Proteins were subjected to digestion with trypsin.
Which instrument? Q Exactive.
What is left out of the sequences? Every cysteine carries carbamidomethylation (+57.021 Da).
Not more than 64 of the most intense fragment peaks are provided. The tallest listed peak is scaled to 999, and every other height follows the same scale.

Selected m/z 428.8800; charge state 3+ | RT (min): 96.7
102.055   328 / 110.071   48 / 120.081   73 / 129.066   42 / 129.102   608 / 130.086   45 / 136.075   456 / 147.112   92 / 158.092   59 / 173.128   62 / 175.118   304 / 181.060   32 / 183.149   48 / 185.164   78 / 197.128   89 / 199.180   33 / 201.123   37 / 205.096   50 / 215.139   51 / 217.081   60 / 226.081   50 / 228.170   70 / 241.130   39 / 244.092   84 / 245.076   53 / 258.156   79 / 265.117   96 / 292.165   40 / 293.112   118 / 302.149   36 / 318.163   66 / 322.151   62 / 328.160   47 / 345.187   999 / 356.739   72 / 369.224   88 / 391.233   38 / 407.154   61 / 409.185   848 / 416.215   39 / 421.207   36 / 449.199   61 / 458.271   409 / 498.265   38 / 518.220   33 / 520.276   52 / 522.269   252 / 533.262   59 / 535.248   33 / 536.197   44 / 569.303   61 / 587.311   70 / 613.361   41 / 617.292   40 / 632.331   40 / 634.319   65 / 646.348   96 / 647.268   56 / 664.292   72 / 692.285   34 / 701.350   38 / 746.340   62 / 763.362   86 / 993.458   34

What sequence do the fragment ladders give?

Precursor record: m/z 428.8800 | charge 3+ | neutral mass 1283.618 Da.

y ladder from the C-terminus, baseline water + proton = 19.018:
y1 175.118: +156.100 = R
y2 322.151: +147.033 = M(+15.99)
y3 409.185: +87.034 = S
y4 522.269: +113.084 = L/I
The gap from the last y ion to the whole peptide (MH+) is 762.36, which corresponds to a stretch of undetermined residues

b fragments, read from the N-terminus, starting with one proton (1.007):
b2 228.170: +227.163 = a gap that could be K + V
b3 391.233: +163.063 = Y
b4 520.276: +129.043 = E
b5 634.319: +114.043 = N
b6 763.362: +129.043 = E

Putting the steps together: [227.163]YENELSM(ox)R. This is not a full sequence. L = Leu or Ile.

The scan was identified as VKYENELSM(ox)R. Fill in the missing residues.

227.163 = VK (calculated 227.163)
Its calculated mass is 1283.618 Da, and the precursor gives 1283.618.

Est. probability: 0.98
Matched peaks:
mz,ion
102.055,E immonium
136.075,Y immonium
158.092,y1-NH3
175.118,y1
205.096,y3^2
228.170,b2
258.156,y2-CH4SO
322.151,y2
345.187,y3-CH4SO
391.233,b3
407.154,int(YEN)
409.185,y3
421.207,int(KYE)
458.271,y4-CH4SO
520.276,b4
522.269,y4
535.248,int(KYEN)
536.197,int(YENE)
587.311,y5-CH4SO
617.292,b5-NH3
634.319,b5
701.350,y6-CH4SO
746.340,b6-NH3
763.362,b6
993.458,y8-CH4SO